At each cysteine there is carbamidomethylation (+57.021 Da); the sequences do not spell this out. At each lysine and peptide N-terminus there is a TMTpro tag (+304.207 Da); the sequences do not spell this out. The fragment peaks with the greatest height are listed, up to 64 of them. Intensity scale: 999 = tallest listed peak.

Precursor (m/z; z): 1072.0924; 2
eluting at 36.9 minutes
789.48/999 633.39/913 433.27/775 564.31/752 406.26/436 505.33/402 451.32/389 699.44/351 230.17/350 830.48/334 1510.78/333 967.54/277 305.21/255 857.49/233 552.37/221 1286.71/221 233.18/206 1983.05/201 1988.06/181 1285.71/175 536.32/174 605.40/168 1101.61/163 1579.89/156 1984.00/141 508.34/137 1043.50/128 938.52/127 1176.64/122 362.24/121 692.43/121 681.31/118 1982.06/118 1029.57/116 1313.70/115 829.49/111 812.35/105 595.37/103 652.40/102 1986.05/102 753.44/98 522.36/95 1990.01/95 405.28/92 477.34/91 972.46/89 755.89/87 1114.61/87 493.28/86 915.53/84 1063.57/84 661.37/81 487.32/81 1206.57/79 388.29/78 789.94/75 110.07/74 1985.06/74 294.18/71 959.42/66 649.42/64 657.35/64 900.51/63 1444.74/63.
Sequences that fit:
#1 TVQPGQNFHMFTK (90%)
Modified residues: only the fixed ones; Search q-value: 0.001; Protein match: Proteasome subunit alpha type-5 (PSMA5, P28066); Observed mass: 2142.170 Da; Specificity: one end was not made by the enzyme; Order not fixed by the main ion series: P4-Q6
Peak assignments: 110.07 (Imm-H); 305.21 (intact tag); 406.26 (b1+); 451.32 (y1+); 477.34 (a2+); 487.32 (b2-H2O+); 505.33 (b2+); 552.37 (y2+); 605.40 (a3+); 633.39 (b3+); 657.35 (b9++); 681.31 (int PGQNFH); 699.44 (y3+); 755.89 (y10++); 830.48 (y4+); 915.53 (b6+); 967.54 (y5+); 1029.57 (b7+); 1063.57 (precursor-NH3++); 1114.61 (y6+); 1176.64 (b8+); 1313.70 (b9+); 1444.74 (b10+); 1510.78 (y10+)

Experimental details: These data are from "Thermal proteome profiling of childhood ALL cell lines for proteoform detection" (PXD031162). The sample analysed here came from Homo sapiens. The sample: material: cells; health: childhood B cell precursor acute lymphoblastic leukemia; extract: soluble protein after heat treatment; fraction: 56. Digested with trypsin. Acquisition: HCD on Q Exactive HF.